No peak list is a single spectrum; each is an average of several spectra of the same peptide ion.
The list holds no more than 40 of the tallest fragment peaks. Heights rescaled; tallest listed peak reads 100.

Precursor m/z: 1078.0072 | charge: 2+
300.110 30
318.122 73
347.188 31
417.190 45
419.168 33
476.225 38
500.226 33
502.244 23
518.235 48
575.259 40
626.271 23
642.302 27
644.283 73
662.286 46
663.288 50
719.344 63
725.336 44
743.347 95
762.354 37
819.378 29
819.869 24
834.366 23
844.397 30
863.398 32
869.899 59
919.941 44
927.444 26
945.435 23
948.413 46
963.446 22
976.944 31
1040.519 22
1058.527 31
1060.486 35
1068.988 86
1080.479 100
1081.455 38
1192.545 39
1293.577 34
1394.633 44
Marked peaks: y3+ +EAK 347.188; y4+ +E 476.225; y6+ +KD 719.344; y7+ +D 834.366; y8+ +N 948.413; y10+ +IM 1192.545; y11+ +T 1293.577; y12+ +T 1394.633; y15++ +GSV 819.378; y16++ +T 869.899; y18++ +DV 976.944; b3+ +TTD 318.122; b4+ +V 417.190; b5+ +T 518.235; b6+ +G 575.259; b7+ +S 662.286; b10+ +VTT 963.446; b3-H2O+ 300.110; b5-H2O+ 500.226; b7-H2O+ 644.283; b8-H2O+ 743.347; b9-H2O+ 844.397; b10-H2O+ 945.435; b11-H2O+ 1058.527; precursor-H2O++ 1068.988; y15++ iso1 819.869
Leading candidate: TTDVTGSVTTIMNDKDEEAK
Probability: 99%
Explained intensity: 68%

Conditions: The sample under study is from Zea mays. The data were collected using CID fragmentation.